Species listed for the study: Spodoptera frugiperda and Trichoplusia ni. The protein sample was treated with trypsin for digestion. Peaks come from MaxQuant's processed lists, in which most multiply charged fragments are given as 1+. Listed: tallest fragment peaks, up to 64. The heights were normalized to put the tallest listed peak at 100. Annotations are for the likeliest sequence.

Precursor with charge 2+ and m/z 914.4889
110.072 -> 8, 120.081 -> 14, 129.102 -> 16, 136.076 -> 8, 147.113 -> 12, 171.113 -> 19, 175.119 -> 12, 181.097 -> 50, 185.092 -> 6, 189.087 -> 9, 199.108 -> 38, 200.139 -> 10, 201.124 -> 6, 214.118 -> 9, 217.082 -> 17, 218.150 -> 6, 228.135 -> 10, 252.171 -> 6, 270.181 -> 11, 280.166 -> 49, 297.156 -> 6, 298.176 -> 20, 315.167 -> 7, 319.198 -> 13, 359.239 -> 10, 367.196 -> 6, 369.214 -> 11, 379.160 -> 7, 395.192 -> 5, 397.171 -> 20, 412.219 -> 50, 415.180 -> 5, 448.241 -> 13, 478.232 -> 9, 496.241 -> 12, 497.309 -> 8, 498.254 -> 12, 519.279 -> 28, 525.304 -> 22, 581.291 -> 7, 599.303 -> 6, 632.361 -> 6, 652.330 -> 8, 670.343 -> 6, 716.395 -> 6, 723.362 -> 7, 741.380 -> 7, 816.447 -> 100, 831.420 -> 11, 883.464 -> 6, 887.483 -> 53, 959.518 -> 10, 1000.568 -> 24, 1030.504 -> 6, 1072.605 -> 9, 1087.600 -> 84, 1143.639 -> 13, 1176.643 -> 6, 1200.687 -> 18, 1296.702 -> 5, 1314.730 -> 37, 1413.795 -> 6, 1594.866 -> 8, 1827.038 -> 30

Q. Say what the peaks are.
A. 129.10 is y1-H2O; 147.11 is y1; 171.11 is internal-PT-CO; 181.10 is internal-PT-H2O; 185.09 is internal-PS; 189.09 is a2; 199.11 is internal-PT; 200.14 is y2-H2O; 201.12 is y2-NH3; 214.12 is internal-VN; 217.08 is b2; 218.15 is y2; 228.14 is internal-NI; 280.17 is internal-PTV-H2O; 297.16 is internal-TVN-H2O; 298.18 is internal-PTV; 315.17 is internal-TVN; 319.20 is y3; 369.21 is internal-SLAP; 397.17 is b4-H2O; 412.22 is internal-PTVN; 415.18 is b4; 448.24 is y4; 496.24 is b5-H2O; 498.25 is internal-PSIAE; 519.28 is y5; 525.30 is internal-PTVNI; 599.30 is internal-PSIAET; 632.36 is y6; 723.36 is b7-H2O; 741.38 is b7; 816.45 is y8; 887.48 is y9; 1000.57 is y10; 1087.60 is y11; 1200.69 is y12; 1314.73 is y13; 1413.80 is y14; 1594.87 is y16-NH3

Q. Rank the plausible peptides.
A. SEPTVNISLAPSIAETAK (secure, 99%)

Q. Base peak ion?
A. The signal at m/z 816.447 is annotated y8: the last 8 residues (PSIAETAK), charge 1+.

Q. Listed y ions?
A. y1, y2, y3, y4, y5, y6, y8, y9, y10, y11, y12, y13 and y14.